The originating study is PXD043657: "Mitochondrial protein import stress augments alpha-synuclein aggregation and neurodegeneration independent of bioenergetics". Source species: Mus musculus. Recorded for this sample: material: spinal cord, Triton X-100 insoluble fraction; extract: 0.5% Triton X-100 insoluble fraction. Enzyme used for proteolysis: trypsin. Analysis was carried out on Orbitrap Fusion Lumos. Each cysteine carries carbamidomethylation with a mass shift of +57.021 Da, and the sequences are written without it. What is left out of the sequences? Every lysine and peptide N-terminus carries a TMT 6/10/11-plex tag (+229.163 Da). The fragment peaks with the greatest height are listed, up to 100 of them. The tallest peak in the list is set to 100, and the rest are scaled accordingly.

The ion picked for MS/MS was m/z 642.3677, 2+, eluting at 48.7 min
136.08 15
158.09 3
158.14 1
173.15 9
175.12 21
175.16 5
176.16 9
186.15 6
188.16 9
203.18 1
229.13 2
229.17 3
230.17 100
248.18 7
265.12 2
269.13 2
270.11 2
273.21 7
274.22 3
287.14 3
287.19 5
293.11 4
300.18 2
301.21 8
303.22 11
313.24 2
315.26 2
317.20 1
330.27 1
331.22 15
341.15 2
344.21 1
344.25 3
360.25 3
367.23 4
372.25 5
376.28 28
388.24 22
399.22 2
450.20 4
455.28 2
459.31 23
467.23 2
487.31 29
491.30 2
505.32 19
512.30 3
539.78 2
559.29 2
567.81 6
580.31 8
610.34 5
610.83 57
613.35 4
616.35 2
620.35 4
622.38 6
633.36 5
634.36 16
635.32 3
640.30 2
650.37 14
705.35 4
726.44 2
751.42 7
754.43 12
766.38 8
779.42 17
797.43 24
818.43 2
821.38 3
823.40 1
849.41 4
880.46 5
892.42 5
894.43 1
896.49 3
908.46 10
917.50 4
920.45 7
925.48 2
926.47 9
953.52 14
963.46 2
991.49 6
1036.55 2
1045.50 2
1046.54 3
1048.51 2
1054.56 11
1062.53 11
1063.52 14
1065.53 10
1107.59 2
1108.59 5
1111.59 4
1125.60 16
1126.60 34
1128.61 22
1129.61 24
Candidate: TGVYEEK, very strong
Chemical formula: C52[13C]8H96N10[15N]2O18; Bonds covered: 6 of 6; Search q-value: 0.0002; Protein match: Calnexin (Canx, P35564); Protein positions: 212-218; Measured neutral mass: 1282.721 Da; Order not shown by the fragments: none
Peak identities: 376.28 (y1+); 505.32 (y2+); 634.36 (y3+); 797.43 (y4+); 896.49 (y5+); 953.52 (y6+); 331.22 (b1+); 388.24 (b2+); 487.31 (b3+); 650.37 (b4+); 779.42 (b5+); 908.46 (b6+); 616.35 (y3-H2O+); 303.22 (a1+); 360.25 (a2+); 459.31 (a3+); 622.38 (a4+); 751.42 (a5+); 880.46 (a6+); 633.36 (precursor-H2O++); 136.08 (imm Y); 230.17 (cleaved tag)
Another precursor seems to contribute: AAM(ox)GELYER [z=2] - 175.12 (y1+); 372.25 (b2+); 467.23 (y3+); 580.31 (y4+); 705.35 (b5+); 766.38 (y6+); 818.43 (b6+)